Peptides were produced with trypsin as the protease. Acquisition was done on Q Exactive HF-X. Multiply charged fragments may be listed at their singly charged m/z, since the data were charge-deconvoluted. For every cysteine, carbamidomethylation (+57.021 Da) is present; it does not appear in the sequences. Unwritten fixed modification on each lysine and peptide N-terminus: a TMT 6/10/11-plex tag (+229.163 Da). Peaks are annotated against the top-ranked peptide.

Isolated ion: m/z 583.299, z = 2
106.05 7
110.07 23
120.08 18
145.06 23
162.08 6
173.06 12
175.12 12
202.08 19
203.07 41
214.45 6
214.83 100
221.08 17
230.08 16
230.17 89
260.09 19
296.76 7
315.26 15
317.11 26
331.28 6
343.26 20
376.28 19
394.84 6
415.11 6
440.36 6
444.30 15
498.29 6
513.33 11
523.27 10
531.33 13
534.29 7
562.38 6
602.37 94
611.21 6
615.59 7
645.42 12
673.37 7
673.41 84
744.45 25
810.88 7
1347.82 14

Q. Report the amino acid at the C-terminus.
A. S, serine.

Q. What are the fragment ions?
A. y1 +S (106.05) | y2 +D (221.08) | b1 +I (343.26) | b2 +T (444.30) | b3 +S (531.33) | b4 +A (602.37) | b5 +A (673.41) | b6 +A (744.45) | y2-H2O (203.07) | y3-H2O (260.09) | y4-H2O (317.11) | b3-H2O (513.33) | a1 (315.26) | a5 (645.42) | internal-SG (145.06) | internal-GD (173.06) | internal-SGG (202.08) | internal-GGD (230.08) | whole tag (230.17)

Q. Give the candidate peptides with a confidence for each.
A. ITSAAASGGDS
Confidence: near certain, 99%

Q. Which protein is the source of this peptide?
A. GRAM domain-containing protein 4 (GRAMD4, Q6IC98), residues 568 to 578.

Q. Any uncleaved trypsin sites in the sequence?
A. No.